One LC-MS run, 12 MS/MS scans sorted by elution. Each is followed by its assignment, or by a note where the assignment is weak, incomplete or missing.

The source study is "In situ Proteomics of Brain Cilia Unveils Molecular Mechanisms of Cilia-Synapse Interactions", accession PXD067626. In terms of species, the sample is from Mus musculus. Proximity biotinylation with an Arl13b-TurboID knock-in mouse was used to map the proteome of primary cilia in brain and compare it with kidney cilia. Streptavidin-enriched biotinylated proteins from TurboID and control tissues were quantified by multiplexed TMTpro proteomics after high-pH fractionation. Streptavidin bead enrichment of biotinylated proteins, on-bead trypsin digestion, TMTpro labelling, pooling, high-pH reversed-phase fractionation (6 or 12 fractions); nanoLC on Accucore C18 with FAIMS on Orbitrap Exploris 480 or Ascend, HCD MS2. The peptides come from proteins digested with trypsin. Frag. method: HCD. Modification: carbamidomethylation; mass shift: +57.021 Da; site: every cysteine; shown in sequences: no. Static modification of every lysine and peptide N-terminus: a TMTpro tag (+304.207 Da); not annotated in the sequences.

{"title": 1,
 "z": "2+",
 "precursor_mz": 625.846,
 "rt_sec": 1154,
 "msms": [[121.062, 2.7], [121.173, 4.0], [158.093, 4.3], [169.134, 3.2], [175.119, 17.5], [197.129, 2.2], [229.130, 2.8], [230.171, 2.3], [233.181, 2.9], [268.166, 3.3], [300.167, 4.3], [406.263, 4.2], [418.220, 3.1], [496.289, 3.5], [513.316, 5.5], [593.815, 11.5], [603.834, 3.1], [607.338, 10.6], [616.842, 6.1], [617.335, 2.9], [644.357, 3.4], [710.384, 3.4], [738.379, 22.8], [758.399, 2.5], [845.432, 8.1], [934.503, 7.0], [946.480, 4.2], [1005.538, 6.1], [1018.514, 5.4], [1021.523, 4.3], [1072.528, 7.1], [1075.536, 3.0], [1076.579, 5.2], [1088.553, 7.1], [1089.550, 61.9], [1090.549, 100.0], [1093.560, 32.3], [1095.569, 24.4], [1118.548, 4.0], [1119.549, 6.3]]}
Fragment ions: 175.119 (y1 +R); 513.316 (y5); 644.357 (y6 +M); 758.399 (y7 +N); 845.432 (y8 +S); 406.263 (b1 +T); 607.338 (b3 +SN); 738.379 (b4 +M); 934.503 (b6 +PV); 1005.538 (b7 +A); 1076.579 (b8 +A); 158.093 (y1-NH3); 229.130 (y2-NH3); 300.167 (y3-NH3); 496.289 (y5-NH3); 710.384 (a4); 616.842 (prec-H2O²⁺); 617.335 (prec-NH3²⁺); 268.166 (int PVA)
Top candidate: TSNMPVAAR [confident]
Formula: C46[13C]7H92N14[15N]2O16S | Calculated mass: 1249.6773 Da | Bonds covered: 7 of 8

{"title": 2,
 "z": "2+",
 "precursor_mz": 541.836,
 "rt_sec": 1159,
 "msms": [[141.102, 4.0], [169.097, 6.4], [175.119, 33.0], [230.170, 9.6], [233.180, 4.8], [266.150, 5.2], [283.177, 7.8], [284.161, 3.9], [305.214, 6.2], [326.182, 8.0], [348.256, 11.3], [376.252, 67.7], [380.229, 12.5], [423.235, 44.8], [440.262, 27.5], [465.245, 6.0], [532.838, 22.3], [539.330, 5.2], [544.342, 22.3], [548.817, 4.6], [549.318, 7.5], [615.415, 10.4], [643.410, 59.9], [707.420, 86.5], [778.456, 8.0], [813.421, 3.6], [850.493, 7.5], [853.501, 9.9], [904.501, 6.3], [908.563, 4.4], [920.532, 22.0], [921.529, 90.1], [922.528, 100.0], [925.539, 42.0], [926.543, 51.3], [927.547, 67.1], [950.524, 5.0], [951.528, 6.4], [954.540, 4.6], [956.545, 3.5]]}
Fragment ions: 175.119 (y1 +R); 440.262 (y4 +PPA); 539.330 (y5 +V); 707.420 (y7 +PA); 376.252 (b1 +A); 544.342 (b3 +PA); 643.410 (b4 +V); 326.182 (y3-NH3); 423.235 (y4-NH3); 348.256 (a1); 615.415 (a4); 141.102 (int PA-CO); 169.097 (int PA); 266.150 (int PPA); 305.214 (intact tag)
Top candidate: APAVPPAR [probable]
Formula: C43[13C]7H84N12[15N]2O12 | Calculated mass: 1081.6569 Da | Bonds covered: 4 of 7

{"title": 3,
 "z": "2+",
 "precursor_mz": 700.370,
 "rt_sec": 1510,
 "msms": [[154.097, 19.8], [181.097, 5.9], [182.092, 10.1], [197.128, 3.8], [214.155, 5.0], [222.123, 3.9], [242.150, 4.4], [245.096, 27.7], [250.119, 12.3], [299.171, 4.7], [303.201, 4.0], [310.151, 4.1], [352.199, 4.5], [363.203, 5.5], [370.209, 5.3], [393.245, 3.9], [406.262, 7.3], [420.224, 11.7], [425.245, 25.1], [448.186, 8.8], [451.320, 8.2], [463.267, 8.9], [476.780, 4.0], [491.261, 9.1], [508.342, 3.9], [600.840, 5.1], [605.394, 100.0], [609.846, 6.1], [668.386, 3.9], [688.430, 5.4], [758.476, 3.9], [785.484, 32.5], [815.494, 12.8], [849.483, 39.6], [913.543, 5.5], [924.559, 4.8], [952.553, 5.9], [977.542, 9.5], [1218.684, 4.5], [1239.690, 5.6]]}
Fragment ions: 448.186 (y4); 406.262 (b1 +T); 758.476 (b5); 815.494 (b6 +G); 952.553 (b7 +H); 476.780 (b7²⁺); 924.559 (a7)
Top candidate: TPIAAGHPSMN [likely]

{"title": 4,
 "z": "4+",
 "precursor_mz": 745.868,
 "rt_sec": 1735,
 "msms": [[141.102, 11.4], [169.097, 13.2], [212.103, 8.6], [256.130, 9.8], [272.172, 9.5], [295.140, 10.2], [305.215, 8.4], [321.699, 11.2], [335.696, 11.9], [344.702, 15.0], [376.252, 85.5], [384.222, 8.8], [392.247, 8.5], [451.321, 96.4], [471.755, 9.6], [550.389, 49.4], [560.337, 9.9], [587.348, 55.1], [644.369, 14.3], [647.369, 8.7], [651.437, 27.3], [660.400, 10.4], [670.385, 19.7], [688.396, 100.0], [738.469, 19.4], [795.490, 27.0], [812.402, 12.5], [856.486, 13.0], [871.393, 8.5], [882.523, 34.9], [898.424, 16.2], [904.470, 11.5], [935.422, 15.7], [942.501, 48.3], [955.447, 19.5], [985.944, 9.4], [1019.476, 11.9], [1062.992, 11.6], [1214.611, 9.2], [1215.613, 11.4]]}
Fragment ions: 451.321 (y1 +K); 550.389 (y2 +V); 651.437 (y3 +T); 738.469 (y4 +S); 795.490 (y5 +G); 882.523 (y6 +S); 898.424 (y15²⁺); 955.447 (y16²⁺ +N); 1019.476 (y18²⁺ +GA); 1062.992 (y19²⁺ +S); 376.252 (b1 +A); 587.348 (b3 +PN); 688.396 (b4 +T); 856.486 (b6 +PA); 670.385 (b4-H2O); 660.400 (a4); 141.102 (int PA-CO); 169.097 (int PA); 212.103 (int PN); 256.130 (int PAS); 305.215 (intact tag)
Top candidate: APNTPASGANGDGSMSQTQSGSTVK plus a sodium ion in place of a proton (+21.982 Da), site not determined [probable]

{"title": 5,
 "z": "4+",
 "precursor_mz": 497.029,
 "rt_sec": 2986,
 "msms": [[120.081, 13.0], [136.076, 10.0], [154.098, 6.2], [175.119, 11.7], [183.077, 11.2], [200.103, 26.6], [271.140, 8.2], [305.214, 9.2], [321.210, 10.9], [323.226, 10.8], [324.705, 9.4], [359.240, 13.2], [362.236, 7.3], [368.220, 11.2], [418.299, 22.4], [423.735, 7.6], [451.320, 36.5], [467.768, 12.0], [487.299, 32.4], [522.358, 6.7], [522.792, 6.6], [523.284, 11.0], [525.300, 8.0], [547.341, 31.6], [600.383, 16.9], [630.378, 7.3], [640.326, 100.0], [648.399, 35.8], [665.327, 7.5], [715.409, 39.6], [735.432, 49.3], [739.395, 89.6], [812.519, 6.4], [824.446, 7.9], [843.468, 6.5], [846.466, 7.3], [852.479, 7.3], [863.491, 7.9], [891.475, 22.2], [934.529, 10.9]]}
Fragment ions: 451.320 (y1 +K); 648.399 (y4 +GT(-18.01)G); 324.705 (y4²⁺); 735.432 (y5 +S); 368.220 (y5²⁺); 863.491 (y6 +Q); 934.529 (y7 +A); 467.768 (y7²⁺); 362.236 (b1 +G); 525.300 (b2 +Y); 640.326 (b3 +D); 739.395 (b4 +V); 852.479 (b5 +I); 846.466 (y6-NH3); 423.735 (y6-NH3²⁺); 522.792 (y8-H2O²⁺); 523.284 (y8-NH3²⁺); 200.103 (int AQ); 271.140 (int AQA); 136.076 (imm. Y); 305.214 (intact tag)
Top candidate: GYDVIAQAQSGT(-18.01)GK [probable]
Formula: C75[13C]14H143N19[15N]4O27 | Calculated mass: 1984.0875 Da | Bonds covered: 10 of 13

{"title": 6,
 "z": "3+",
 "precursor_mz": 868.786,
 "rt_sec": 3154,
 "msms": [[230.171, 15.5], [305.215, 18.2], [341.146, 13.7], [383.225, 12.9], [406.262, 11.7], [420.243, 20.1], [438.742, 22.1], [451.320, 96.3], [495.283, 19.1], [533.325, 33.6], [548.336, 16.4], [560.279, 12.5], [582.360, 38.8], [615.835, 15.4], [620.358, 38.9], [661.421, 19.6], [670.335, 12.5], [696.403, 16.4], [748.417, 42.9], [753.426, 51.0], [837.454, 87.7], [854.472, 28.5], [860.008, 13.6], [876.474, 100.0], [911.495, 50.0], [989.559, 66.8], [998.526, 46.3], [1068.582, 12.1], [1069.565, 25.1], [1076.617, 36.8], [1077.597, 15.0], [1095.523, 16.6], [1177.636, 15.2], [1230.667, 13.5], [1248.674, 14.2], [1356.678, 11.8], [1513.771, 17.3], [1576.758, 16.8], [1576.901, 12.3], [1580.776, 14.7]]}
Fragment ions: 451.320 (y1 +K); 582.360 (y2 +M); 696.403 (y3 +N); 753.426 (y4 +G); 854.472 (y5 +T); 911.495 (y6 +G); 998.526 (y7 +S); 1069.565 (y8 +A); 1356.678 (y11 +GTE); 420.243 (b1 +D); 533.325 (b2 +L); 620.358 (b3 +S); 748.417 (b4 +Q); 876.474 (b5 +Q); 989.559 (b6 +I); 1177.636 (b8 +ST); 1248.674 (b9 +A); 837.454 (y5-NH3); 1230.667 (b9-H2O); 305.215 (intact tag)
Top candidate: DLSQQISTAGTEASGTGNMK [confident]
Formula: C95[13C]14H184N26[15N]4O40S | Calculated mass: 2603.3358 Da | Bonds covered: 16 of 19

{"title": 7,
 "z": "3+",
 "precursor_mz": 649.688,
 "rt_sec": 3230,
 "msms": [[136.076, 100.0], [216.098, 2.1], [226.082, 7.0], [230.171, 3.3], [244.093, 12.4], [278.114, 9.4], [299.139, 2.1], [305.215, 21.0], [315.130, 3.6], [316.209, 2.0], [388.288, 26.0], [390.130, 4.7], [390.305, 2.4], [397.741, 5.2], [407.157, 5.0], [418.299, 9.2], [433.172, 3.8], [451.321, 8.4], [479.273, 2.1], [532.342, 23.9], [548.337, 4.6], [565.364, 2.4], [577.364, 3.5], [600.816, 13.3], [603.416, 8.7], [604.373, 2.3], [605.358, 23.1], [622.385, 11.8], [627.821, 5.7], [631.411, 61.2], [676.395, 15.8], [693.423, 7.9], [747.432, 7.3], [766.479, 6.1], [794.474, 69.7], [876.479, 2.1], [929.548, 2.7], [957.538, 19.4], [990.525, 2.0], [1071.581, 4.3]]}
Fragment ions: none made
Top candidate: not identified

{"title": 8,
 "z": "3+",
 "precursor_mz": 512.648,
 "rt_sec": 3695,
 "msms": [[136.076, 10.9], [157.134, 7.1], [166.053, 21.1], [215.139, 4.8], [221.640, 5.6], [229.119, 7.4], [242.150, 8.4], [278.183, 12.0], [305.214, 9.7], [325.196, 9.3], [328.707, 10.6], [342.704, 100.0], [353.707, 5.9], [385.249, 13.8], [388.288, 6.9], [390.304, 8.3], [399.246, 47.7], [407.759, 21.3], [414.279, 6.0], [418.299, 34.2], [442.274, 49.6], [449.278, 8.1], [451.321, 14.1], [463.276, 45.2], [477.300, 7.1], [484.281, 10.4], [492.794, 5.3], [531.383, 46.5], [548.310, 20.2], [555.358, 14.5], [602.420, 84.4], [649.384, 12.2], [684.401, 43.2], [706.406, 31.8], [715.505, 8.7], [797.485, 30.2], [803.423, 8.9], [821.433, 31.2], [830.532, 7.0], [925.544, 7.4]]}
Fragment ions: 451.321 (y1 +K); 649.384 (y3 +DT(-18.01)); 325.196 (y3²⁺); 706.406 (y4 +G); 353.707 (y4²⁺); 821.433 (y5 +D); 418.299 (b1 +I); 531.383 (b2 +I); 602.420 (b3 +A); 715.505 (b4 +L); 830.532 (b5 +D); 803.423 (y5-H2O); 390.304 (a1); 305.214 (intact tag)
Top candidate: IIALDGDT(-18.01)K [possible]; or IIALDGD(-18.01)TK [unlikely]

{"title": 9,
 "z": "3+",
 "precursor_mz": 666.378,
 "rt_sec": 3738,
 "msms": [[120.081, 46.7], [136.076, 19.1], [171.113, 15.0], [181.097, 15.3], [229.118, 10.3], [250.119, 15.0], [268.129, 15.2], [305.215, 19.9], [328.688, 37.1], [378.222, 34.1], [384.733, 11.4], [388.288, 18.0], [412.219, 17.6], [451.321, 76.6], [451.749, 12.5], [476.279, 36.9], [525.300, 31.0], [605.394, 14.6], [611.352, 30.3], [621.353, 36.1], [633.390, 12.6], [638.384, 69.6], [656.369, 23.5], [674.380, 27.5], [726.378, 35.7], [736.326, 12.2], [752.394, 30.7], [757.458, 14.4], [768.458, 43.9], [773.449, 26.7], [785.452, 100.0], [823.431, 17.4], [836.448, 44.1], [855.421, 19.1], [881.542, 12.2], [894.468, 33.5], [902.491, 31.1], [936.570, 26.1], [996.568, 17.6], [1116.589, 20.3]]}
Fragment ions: 451.321 (y1 +K); 605.394 (y3 +T(-18.01)A); 768.458 (y4 +Y); 384.733 (y4²⁺); 881.542 (y5 +L); 996.568 (y6 +D); 476.279 (b2 +GN); 674.380 (b4 +PT); 773.449 (b5 +V); 902.491 (b6 +E); 1116.589 (b8 +VD); 656.369 (b4-H2O); 412.219 (int NPTV); 136.076 (imm. Y); 305.215 (intact tag)
Top candidate: GNPTVEVDLYT(-18.01)AK [probable]
Formula: C78[13C]14H147N17[15N]4O27 | Calculated mass: 1996.1126 Da | Bonds covered: 9 of 12

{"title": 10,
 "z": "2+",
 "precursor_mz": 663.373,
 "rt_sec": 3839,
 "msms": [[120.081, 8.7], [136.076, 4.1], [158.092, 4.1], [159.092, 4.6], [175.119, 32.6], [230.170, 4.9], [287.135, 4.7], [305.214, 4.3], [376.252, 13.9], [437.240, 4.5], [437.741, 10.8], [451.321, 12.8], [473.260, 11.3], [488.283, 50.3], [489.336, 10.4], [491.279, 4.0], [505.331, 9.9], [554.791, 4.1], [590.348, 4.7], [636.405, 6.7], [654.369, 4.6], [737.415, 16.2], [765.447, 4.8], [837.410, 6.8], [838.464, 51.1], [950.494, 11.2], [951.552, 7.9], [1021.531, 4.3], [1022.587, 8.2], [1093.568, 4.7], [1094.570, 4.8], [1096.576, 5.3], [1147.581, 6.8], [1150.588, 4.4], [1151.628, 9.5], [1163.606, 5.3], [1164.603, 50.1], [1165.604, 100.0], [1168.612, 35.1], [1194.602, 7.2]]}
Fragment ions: 175.119 (y1 +R); 488.283 (y4 +LAE); 837.410 (y7 +FSD); 950.494 (y8 +L); 376.252 (b1 +A); 489.336 (b2 +L); 636.405 (b3 +F); 838.464 (b5 +SD); 951.552 (b6 +L); 1022.587 (b7 +A); 1151.628 (b8 +E); 158.092 (y1-NH3); 287.135 (y2-NH3); 654.369 (prec-H2O²⁺); 120.081 (imm. F); 305.214 (intact tag)
Top candidate: ALFSDLAER [confident]
Formula: C53[13C]7H97N13[15N]2O18 | Calculated mass: 1324.7312 Da | Bonds covered: 7 of 8

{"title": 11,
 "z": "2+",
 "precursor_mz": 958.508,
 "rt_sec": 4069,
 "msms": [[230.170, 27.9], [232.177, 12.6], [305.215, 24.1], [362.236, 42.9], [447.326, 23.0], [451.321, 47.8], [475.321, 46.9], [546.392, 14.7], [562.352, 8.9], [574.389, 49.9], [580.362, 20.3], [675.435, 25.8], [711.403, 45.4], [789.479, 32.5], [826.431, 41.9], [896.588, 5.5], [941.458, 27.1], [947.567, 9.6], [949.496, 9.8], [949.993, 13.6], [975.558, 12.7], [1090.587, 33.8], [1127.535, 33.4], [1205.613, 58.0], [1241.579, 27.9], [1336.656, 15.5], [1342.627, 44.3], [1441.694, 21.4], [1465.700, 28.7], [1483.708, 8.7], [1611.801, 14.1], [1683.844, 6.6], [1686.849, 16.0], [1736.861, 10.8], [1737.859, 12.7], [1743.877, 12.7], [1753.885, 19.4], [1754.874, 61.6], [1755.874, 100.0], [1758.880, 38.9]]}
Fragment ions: 451.321 (y1 +K); 580.362 (y2 +E); 711.403 (y3 +M); 826.431 (y4 +D); 941.458 (y5 +D); 1127.535 (y6 +W); 1241.579 (y7 +N); 1342.627 (y8 +T); 1441.694 (y9 +V); 362.236 (b1 +G); 475.321 (b2 +I); 574.389 (b3 +V); 675.435 (b4 +T); 789.479 (b5 +N); 975.558 (b6 +W); 1090.587 (b7 +D); 1205.613 (b8 +D); 1336.656 (b9 +M); 1465.700 (b10 +E); 562.352 (y2-H2O); 447.326 (a2); 546.392 (a3); 947.567 (a6); 949.496 (prec-H2O²⁺); 949.993 (prec-NH3²⁺); 305.215 (intact tag)
Top candidate: GIVTNWDDMEK [confident]
Formula: C72[13C]14H136N16[15N]4O26S | Calculated mass: 1915.0006 Da | Bonds covered: 10 of 10

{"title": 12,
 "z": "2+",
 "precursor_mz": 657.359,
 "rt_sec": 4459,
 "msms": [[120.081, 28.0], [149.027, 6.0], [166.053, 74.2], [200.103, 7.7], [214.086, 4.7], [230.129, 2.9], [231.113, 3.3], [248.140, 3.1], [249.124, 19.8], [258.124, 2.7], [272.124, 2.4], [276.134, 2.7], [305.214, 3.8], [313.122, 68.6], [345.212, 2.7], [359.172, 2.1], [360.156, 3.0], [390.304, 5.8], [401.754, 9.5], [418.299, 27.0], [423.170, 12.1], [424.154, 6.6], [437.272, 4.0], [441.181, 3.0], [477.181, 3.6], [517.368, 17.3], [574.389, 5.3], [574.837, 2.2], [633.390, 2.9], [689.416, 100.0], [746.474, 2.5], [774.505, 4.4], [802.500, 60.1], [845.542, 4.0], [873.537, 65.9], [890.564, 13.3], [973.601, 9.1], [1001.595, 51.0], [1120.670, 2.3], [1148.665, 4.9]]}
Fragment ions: 166.053 (y1 +M(+15.99)); 313.122 (y2 +F); 441.181 (y3 +Q); 418.299 (b1 +I); 517.368 (b2 +V); 574.389 (b3 +G); 689.416 (b4 +D); 802.500 (b5 +L); 873.537 (b6 +A); 1001.595 (b7 +Q); 1148.665 (b8 +F); 249.124 (y2-CH4SO); 423.170 (y3-H2O); 424.154 (y3-NH3); 390.304 (a1); 774.505 (a5); 845.542 (a6); 973.601 (a7); 1120.670 (a8); 200.103 (int AQ); 248.140 (int QF-CO); 272.124 (int VGD); 276.134 (int QF); 120.081 (imm. F); 305.214 (intact tag)
Top candidate: IVGDLAQFM(+15.99) [confident]
Formula: C53[13C]7H97N11[15N]2O17S | Calculated mass: 1312.7022 Da | Bonds covered: 8 of 8